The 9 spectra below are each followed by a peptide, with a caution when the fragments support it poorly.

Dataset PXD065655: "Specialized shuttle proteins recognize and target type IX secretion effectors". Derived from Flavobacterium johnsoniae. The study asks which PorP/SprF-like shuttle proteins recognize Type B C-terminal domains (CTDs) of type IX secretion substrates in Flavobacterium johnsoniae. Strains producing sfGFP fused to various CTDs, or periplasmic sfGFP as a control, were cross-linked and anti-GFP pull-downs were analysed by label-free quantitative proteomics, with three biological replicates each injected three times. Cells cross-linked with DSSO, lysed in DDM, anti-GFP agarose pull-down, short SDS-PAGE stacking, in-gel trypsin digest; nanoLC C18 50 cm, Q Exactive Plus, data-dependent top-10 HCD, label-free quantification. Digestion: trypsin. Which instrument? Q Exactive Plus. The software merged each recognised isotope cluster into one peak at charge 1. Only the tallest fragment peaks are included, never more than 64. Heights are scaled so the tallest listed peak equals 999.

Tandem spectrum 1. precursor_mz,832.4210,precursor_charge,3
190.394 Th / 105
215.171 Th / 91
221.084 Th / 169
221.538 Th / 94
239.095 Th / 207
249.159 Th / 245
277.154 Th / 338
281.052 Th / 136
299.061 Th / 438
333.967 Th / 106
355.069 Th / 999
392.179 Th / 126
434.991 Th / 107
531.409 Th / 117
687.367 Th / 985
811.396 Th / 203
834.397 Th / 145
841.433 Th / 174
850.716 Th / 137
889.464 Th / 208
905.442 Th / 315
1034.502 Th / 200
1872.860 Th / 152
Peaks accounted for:
249.159  a2
277.154  b2
687.367  y6
834.397  y7
889.464  b8
905.442  y8
1034.502  y9
Putative peptide: YLISANNILVSC[+57.0215]LEAM[+15.9949]PNLDTK
Confidence: 0.90
Chemical formula: C108H179N27O36S2; Measured neutral mass: 2494.241 Da

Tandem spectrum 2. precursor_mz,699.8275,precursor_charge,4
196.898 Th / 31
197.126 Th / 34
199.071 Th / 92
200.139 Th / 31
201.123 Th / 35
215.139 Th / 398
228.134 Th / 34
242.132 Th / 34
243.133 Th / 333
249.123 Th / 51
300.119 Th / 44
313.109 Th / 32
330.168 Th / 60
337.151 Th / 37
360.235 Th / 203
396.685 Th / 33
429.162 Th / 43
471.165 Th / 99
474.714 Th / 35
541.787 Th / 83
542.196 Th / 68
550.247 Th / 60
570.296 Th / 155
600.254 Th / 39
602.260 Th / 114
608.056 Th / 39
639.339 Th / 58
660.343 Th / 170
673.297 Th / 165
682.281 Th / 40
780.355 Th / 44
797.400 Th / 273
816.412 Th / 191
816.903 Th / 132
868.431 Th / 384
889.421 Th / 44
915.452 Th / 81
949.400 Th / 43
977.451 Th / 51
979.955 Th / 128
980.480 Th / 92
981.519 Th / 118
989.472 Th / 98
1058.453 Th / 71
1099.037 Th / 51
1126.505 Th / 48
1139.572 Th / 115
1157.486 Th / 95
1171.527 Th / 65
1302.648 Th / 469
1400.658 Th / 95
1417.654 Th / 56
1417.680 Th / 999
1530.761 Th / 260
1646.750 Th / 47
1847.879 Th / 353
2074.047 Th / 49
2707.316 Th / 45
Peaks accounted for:
215.139  a2
243.133  b2
330.168  internal TID
360.235  y3
541.787  y10^2+
570.296  y11^2+
660.343  y6
797.400  y7
816.412  y15^2+
868.431  y8
981.519  y9
1302.648  y12
1400.658  y13-NH3
1417.680  y13
1530.761  y14
Putative peptide: IEGAGM[+15.9949]AFENETIDYGTIAHNADGKR
Confidence: 0.90
Chemical formula: C118H182N34O43S; Measured neutral mass: 2795.281 Da

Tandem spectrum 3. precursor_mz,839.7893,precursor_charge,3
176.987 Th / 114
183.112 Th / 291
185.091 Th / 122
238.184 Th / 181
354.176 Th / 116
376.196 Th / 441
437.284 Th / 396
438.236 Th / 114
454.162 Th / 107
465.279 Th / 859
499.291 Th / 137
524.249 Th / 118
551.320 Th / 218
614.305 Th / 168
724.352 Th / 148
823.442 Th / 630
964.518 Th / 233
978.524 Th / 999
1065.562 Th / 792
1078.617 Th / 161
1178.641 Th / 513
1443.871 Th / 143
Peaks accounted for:
354.176  internal PQQ
438.236  y3
499.291  b5
551.320  y4
978.524  y9
1065.562  y10
1178.641  y11
Putative peptide: ITVNAPQQSTISVISPSGSVIYQK
Confidence: 0.90
Chemical formula: C111H185N29O37; Measured neutral mass: 2516.346 Da

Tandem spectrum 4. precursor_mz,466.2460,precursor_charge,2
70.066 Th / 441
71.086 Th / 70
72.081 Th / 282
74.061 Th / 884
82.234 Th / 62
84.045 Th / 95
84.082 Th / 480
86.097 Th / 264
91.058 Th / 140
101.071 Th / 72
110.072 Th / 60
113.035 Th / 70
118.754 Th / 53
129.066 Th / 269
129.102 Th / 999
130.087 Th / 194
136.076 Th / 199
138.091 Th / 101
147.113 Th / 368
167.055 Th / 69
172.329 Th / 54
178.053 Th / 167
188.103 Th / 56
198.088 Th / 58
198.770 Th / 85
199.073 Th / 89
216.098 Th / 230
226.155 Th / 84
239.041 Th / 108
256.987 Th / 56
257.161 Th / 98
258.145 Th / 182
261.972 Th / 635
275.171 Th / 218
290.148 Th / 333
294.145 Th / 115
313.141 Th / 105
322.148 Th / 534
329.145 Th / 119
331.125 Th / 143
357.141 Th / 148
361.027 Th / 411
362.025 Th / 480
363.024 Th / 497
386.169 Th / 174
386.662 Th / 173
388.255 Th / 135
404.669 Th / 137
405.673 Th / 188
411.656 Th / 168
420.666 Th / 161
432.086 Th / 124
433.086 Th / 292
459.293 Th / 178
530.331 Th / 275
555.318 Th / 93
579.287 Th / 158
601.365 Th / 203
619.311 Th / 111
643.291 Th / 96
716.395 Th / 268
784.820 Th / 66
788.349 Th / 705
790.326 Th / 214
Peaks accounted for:
74.061  a1
84.045  imm(Q-NH3)
84.082  imm(K-NH3)
86.097  imm(L/I)
101.071  imm(Q)
129.102  y1-H2O
130.087  y1-NH3
147.113  y1
188.103  a2
198.088  b2-H2O
199.073  b2-NH3
216.098  b2
257.161  y2-H2O
258.145  y2-NH3
275.171  y2
329.145  internal DAAA
331.125  b3
388.255  y3
459.293  y4
530.331  y5
601.365  y6
716.395  y7
Putative peptide: TNDAAAIQK
Confidence: 0.99
Chemical formula: C38H66N12O15; Measured neutral mass: 930.477 Da

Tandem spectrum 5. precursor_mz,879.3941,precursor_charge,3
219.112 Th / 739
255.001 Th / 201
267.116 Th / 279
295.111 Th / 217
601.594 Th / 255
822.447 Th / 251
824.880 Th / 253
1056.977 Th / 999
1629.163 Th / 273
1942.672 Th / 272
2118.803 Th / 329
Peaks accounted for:
267.116  a2
295.111  b2
822.447  y7
1056.977  y19^2+
Putative peptide: YMQTPQENASGYDQNSPINHVDK
Confidence: 0.60
Measured neutral mass: 2635.160 Da

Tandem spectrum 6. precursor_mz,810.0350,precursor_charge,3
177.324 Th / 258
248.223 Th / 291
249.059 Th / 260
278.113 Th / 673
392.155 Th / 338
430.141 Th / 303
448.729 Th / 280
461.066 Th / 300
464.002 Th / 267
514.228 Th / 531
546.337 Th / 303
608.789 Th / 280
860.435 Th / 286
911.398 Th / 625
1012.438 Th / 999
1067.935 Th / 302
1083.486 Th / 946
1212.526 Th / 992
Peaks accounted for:
278.113  b2
392.155  b3
514.228  y4
911.398  y7
1012.438  y8
1083.486  y9
1212.526  y10
Putative peptide: YNNAINANNNLEATAYYSHDR
Confidence: 0.90
Chemical formula: C103H150N32O37; Measured neutral mass: 2427.083 Da

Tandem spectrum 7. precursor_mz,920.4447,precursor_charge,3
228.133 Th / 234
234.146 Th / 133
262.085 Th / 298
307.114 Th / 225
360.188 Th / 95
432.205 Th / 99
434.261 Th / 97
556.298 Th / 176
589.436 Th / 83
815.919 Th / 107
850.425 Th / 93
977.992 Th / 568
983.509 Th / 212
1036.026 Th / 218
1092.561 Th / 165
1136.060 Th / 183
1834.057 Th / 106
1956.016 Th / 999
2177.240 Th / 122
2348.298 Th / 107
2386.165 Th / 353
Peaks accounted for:
228.133  b2
234.146  y2
262.085  internal NM[+15.9949]
434.261  y4
556.298  y10^2+
815.919  y14^2+
977.992  y17^2+
983.509  y9
1092.561  y19^2+
1136.060  y20^2+
Putative peptide: INM[+15.9949]NSNDPNLYEVQKGDTLYSISK
Confidence: 0.90
Chemical formula: C118H187N31O43S; Measured neutral mass: 2758.312 Da

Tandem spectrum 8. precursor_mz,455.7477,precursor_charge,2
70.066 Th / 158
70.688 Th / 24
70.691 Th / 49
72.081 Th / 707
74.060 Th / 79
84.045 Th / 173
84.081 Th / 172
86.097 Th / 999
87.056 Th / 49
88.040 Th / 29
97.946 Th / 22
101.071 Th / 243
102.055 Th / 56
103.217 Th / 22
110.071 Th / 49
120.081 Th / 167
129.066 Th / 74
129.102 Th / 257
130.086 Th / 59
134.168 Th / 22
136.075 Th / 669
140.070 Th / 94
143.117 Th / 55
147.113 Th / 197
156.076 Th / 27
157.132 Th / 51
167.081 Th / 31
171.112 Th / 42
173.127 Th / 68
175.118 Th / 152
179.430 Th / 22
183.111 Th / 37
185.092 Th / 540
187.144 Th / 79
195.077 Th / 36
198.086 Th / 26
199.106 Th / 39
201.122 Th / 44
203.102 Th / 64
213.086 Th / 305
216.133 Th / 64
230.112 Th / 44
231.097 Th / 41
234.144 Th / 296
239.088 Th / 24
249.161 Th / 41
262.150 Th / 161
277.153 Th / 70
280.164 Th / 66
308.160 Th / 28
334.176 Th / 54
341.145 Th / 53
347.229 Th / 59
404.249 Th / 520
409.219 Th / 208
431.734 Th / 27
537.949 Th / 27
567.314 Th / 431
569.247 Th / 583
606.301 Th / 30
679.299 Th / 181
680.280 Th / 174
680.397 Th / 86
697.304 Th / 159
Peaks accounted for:
74.060  imm(T)
84.045  imm(E-H2O)
84.081  imm(K-NH3)
86.097  imm(L/I)
102.055  a1
129.102  y1-H2O
130.086  y1-NH3
136.075  imm(Y)
143.117  internal GL-CO
147.113  y1
171.112  internal GL
173.127  internal LS-CO
183.111  internal LS-H2O
201.122  internal LS
203.102  a2
213.086  b2-H2O
216.133  y2-H2O
231.097  b2
234.144  y2
249.161  internal LY-CO
277.153  internal LY
334.176  internal LYG
347.229  y3
404.249  y4
567.314  y5
680.397  y6
Putative peptide: ETLYGLSK
Confidence: 0.99
Chemical formula: C41H67N9O14; Measured neutral mass: 909.481 Da

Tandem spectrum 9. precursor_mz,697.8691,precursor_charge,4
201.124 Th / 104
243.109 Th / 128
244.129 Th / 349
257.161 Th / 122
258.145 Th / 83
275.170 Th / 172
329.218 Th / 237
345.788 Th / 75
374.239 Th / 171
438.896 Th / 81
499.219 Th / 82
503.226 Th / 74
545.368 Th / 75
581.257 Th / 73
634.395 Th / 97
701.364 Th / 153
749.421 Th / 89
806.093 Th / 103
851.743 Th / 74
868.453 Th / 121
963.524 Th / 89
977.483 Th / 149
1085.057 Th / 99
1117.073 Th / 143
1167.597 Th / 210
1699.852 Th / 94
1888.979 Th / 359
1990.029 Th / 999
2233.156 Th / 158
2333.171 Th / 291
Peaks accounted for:
201.124  internal VT
243.109  internal NQ
244.129  b3
257.161  y2-H2O
258.145  y2-NH3
275.170  y2
374.239  y3
634.395  y5
749.421  y6
1888.979  y16
1990.029  y17
2333.171  y20
Putative peptide: SVGIVTNQTGIM[+15.9949]EDKTHLVDFLVQK
Confidence: 0.85
Could also be: SIGVVTNQTGIM[+15.9949]EDKTHLVDFLVQK (0.05)
The evidence is split between these peptides.
Chemical formula: C122H202N32O40S; Measured neutral mass: 2787.447 Da